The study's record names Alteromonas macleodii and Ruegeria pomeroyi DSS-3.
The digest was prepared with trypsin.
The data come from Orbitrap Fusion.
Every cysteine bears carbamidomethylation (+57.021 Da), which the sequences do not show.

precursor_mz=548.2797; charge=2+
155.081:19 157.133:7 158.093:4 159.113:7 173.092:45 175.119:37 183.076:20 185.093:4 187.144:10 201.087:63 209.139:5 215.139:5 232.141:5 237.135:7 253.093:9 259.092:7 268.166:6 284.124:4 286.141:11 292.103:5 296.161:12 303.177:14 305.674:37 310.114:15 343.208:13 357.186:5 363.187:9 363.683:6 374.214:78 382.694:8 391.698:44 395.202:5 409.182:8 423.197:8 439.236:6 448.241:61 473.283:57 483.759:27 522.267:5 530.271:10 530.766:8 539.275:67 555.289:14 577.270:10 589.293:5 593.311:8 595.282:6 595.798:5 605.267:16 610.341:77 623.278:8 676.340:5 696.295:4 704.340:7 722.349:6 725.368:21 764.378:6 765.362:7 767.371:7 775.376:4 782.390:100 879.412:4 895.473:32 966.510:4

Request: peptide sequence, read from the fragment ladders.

Precursor record: m/z 548.2797 | charge 2+ | neutral mass 1094.545 Da.

y series, C-terminal end first, starting from the mass of water plus a proton (19.018):
y1 175.119: +156.101 = R
y2 303.177: +128.058 = Q
y3 374.214: +71.037 = A
y4 473.283: +99.069 = V
y5 610.341: +137.058 = H
y6 725.368: +115.027 = D
y7 782.390: +57.022 = G
y8 895.473: +113.083 = L/I
y9 966.510: +71.037 = A
Gap from the last y ion to MH+: 129.04 = E

b ladder (N-terminus first), start = proton (1.007):
b2 201.087: +200.080 = possibly A + E
b(n) 623.278: +422.191 = an unresolved gap
b(n) 722.349: +99.071 = V
From the last b ion to the whole peptide (MH+ - H2O): 355.19 = an unresolved gap

It matches EALGDHVAQR, which is 1094.547 Da by calculation. The steps do not tell L from I, so the letters chosen there are not shown by the ladders.

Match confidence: 0.99
Fragment matches: [(782.39, "y7+"), (374.21, "y3+"), (610.34, "y5+"), (539.28, "p-H2O++"), (201.09, "b2+"), (448.24, "y8++"), (473.28, "y4+"), (173.09, "a2+"), (391.70, "y7++"), (175.12, "y1+"), (305.67, "y5++"), (895.47, "y8+"), (483.76, "y9++"), (725.37, "y6+"), (183.08, "b2-H2O+"), (605.27, "b6-H2O+"), (310.11, "internal GDH"), (303.18, "y2+"), (296.16, "b3-H2O+"), (286.14, "internal LGD"), (363.19, "y6++"), (253.09, "internal DH"), (382.69, "y7-H2O++"), (409.18, "internal GDHV"), (593.31, "y5-NH3+"), (623.28, "b6+"), (423.20, "internal LGDH"), (765.36, "y7-NH3+"), (237.14, "internal HV"), (704.34, "b7-H2O+"), (595.28, "a6+"), (722.35, "b7+"), (764.38, "y7-H2O+"), (439.24, "y8-H2O++"), (209.14, "internal HV-CO"), (357.19, "y3-NH3+"), (775.38, "b8-H2O+"), (966.51, "y9+"), (158.09, "y1-NH3+")]